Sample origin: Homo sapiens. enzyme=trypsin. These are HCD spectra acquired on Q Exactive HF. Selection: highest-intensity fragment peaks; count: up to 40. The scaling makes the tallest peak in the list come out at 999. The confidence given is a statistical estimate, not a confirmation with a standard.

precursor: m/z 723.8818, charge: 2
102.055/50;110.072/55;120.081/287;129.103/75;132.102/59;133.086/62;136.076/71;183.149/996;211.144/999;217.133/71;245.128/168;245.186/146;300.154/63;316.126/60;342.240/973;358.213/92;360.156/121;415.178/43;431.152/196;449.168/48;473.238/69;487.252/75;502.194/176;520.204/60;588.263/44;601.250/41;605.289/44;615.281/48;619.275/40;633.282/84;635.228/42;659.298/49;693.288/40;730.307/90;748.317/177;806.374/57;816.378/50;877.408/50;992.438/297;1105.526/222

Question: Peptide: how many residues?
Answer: Peptide length = 13 residues.

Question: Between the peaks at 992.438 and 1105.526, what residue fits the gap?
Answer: The two peaks differ by 113.088; this matches leucine or isoleucine (L/I), residue mass 113.084.

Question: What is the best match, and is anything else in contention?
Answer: EGFDALDPFIPIL
Match confidence: very strong, 99%

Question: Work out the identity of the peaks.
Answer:
a1	102.055
imm. F	120.081
y1	132.102
int IP-CO	183.149
int IP	211.144
int PF-CO	217.133
int PF	245.128
y2	245.186
int DAL	300.154
b3-H2O	316.126
y3	342.240
int PFI	358.213
int DPF	360.156
b4-H2O	431.152
b4	449.168
int LDPF	473.238
b5-H2O	502.194
b5	520.204
b6-H2O	615.281
b7-H2O	730.307
b7	748.317
b9	992.438
b10	1105.526